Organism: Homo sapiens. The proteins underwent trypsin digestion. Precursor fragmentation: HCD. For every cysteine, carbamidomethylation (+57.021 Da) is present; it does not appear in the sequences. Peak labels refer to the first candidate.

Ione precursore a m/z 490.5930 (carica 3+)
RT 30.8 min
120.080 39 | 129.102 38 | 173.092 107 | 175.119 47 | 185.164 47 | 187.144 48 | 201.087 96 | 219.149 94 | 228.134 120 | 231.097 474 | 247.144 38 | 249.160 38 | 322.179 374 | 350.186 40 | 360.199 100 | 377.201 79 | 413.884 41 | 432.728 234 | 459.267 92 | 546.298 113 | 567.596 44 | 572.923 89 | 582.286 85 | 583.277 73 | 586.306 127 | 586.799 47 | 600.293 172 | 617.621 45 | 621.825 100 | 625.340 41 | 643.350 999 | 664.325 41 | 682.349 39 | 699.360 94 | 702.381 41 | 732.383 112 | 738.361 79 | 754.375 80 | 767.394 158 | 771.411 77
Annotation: 175.119 [y1 +R], 360.199 [y3 +AN], 459.267 [y4 +V], 546.298 [y5 +S], 643.350 [y6 +P], 322.179 [y6++], 771.411 [y7 +Q], 201.087 [b2 +AE], 600.293 [b6], 699.360 [b7 +V], 625.340 [y6-H2O], 377.201 [y7-H2O++], 582.286 [b6-H2O], 583.277 [b6-NH3], 173.092 [a2], 228.134 [int(VQ)]
Putative IDs: {"AEGQTLVQPSVANR": 0.99}
PTMs: none
Chemical formula: C61H104N20O22
Mass error: -4.2 ppm